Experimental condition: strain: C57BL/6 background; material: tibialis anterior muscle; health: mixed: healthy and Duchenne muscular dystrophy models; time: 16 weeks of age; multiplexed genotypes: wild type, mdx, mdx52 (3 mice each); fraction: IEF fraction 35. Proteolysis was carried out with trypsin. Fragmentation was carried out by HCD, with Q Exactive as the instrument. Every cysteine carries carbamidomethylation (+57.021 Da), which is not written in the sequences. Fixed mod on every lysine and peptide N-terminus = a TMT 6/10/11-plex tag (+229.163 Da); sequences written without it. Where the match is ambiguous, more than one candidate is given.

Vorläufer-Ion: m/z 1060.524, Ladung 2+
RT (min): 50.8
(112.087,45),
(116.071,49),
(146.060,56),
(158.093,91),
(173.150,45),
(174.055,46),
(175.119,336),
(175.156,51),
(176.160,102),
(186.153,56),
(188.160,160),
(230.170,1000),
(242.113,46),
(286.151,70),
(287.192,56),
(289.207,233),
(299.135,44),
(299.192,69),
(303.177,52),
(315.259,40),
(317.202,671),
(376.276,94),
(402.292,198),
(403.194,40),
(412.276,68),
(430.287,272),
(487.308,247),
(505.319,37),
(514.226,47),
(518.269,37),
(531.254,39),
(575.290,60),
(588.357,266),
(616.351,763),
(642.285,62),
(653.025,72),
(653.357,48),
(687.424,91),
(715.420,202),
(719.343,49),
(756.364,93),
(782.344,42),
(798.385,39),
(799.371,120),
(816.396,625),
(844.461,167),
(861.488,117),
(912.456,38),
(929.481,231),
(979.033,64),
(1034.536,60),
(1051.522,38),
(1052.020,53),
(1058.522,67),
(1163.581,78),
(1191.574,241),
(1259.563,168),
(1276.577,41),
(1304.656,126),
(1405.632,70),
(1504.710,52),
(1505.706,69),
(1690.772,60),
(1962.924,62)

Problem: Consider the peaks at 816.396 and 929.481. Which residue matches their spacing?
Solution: The gap comes to 113.085. The residue that fits is leucine or isoleucine (L/I), residue mass 113.084.

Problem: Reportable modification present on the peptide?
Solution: Yes - dioxidation on W7.

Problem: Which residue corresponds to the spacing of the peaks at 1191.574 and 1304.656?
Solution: A gap of 113.082 fits leucine or isoleucine (L/I), residue mass 113.084.

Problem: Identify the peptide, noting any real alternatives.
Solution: {"SLGEVEW(+31.99)ELPGSGSQQR": 0.90}

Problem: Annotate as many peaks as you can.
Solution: [(175.119, "y1"), (303.177, "y2"), (518.269, "y4"), (575.290, "y5"), (719.343, "y7"), (816.396, "y8"), (929.481, "y9"), (1058.522, "y10"), (1405.632, "y12"), (1504.710, "y13"), (1690.772, "y15"), (317.202, "b1"), (430.287, "b2"), (487.308, "b3"), (616.351, "b4"), (715.420, "b5"), (844.461, "b6"), (1191.574, "b8"), (1304.656, "b9"), (158.093, "y1-NH3"), (286.151, "y2-NH3"), (798.385, "y8-H2O"), (799.371, "y8-NH3"), (912.456, "y9-NH3"), (1259.563, "y11-NH3"), (412.276, "b2-H2O"), (289.207, "a1"), (402.292, "a2"), (588.357, "a4"), (687.424, "a5"), (1163.581, "a8"), (1051.522, "p-H2O 2+"), (1052.020, "p-NH3 2+"), (242.113, "internal PGS"), (299.135, "internal PGSG"), (514.226, "internal PGSGSQ"), (112.087, "imm(R-NH3)"), (230.170, "intact tag"), (1505.706, "y13 iso1")]

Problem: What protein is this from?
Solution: Nestin (Nes, Q6P5H2), residues 1216 to 1232.

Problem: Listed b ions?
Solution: b1, b2, b3, b4, b5, b6, b8 and b9.

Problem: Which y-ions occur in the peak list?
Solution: y1, y2, y4, y5, y7, y8, y9, y10, y12, y13 and y15.

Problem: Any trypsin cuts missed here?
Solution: No.